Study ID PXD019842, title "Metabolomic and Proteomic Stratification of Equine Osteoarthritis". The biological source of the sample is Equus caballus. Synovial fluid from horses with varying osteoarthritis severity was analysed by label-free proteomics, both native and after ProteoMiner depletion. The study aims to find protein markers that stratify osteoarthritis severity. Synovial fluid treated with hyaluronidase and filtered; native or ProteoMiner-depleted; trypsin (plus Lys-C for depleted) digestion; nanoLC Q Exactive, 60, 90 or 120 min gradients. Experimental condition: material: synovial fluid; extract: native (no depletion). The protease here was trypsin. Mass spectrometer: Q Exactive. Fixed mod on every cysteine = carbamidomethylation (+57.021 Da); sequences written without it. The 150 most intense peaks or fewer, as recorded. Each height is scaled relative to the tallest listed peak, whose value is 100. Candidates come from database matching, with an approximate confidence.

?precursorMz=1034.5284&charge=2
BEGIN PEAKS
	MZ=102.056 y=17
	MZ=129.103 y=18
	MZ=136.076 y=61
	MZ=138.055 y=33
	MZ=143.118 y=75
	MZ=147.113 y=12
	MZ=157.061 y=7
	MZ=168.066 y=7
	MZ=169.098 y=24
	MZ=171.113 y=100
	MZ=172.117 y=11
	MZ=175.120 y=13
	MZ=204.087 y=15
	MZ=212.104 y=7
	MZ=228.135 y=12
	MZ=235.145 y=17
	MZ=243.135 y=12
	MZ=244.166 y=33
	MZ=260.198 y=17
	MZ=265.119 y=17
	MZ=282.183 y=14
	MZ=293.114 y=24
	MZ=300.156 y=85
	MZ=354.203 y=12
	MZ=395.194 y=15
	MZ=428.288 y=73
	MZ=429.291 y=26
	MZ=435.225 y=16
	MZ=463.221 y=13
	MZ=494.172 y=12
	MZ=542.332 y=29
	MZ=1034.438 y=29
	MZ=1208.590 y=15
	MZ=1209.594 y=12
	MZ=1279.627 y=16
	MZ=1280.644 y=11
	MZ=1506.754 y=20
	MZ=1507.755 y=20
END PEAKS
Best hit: GLEYVGGIASSGSANYNPALK
Conf.: 0.99
Next best: none
Elemental formula: C91H142N24O31; Theoretical neutral mass: 2067.0273 Da; Error: +7.2 ppm; Bond coverage: 10 of 20; Protein match: Ig-like domain-containing protein (A0A3Q2HY39); Residues whose order the peaks leave open: G1-L2, G6-I8, S10-Y16, P18-A19
Fragment ions: 102.056: E immonium; 129.103: y1-18; 136.076: Y immonium; 143.118: a2; 147.113: y1; 169.098: int PA; 171.113: b2; 172.117: b2 M+1; 212.104: int NP; 228.135: int GGI; 243.135: int LE; 260.198: y2; 265.119: int EY-28; 282.183: int PAL; 293.114: int EY; 300.156: b3; 428.288: y4; 429.291: y4 M+1; 435.225: a4; 463.221: b4; 542.332: y5; 1208.590: y12; 1209.594: y12 M+1; 1279.627: y13; 1506.754: y16; 1507.755: y16 M+1